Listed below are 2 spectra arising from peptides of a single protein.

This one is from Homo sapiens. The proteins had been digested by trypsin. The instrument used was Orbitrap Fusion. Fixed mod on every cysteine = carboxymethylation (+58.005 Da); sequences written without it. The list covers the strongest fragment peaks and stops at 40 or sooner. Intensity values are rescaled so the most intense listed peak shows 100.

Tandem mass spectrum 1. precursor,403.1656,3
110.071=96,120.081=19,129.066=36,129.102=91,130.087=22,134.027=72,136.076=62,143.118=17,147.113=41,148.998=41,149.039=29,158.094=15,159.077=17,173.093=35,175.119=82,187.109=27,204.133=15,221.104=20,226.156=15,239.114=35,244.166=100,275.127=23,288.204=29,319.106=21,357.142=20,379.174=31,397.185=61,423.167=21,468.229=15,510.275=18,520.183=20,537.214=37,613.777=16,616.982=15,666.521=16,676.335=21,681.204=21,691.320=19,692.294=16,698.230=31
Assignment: HTSALCNSCR (high, 99%)
Peak annotations: Imm-H at 110.071, y1 at 175.119, b4 at 397.185, y4 at 537.214, b2 at 239.114, b4-H2O at 379.174, y5 at 698.230, y2-NH3 at 319.106, y5-NH3 at 681.204, y3 at 423.167, b2-H2O at 221.104, y4-NH3 at 520.183, b5 at 510.275, y1-NH3 at 158.094

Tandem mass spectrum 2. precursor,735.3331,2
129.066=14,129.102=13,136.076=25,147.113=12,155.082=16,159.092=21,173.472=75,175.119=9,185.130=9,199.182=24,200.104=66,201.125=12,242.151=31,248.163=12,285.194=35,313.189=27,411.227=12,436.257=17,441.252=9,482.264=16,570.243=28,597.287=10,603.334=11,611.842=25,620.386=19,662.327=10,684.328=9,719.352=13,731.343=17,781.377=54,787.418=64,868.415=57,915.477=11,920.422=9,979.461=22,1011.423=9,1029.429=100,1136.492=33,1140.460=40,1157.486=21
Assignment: AGALQCSPSDAYTK (high, 99%)
Peak annotations: y9 at 1029.429, b3 at 200.104, y8 at 868.415, y7 at 781.377, y10-NH3 at 1140.460, a4 at 285.194, int LQ at 242.151, y10-H2O++ at 570.243, b4 at 313.189, Imm-Y at 136.076, y10 at 1157.486, y4 at 482.264, b2 at 129.066, y1-H2O at 129.102, y1 at 147.113, y3 at 411.227, y2 at 248.163, y5 at 597.287, int AL at 185.130, b5 at 441.252, y6 at 684.328, y9-H2O at 1011.423

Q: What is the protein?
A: Talin-1 (TLN1, Q9Y490).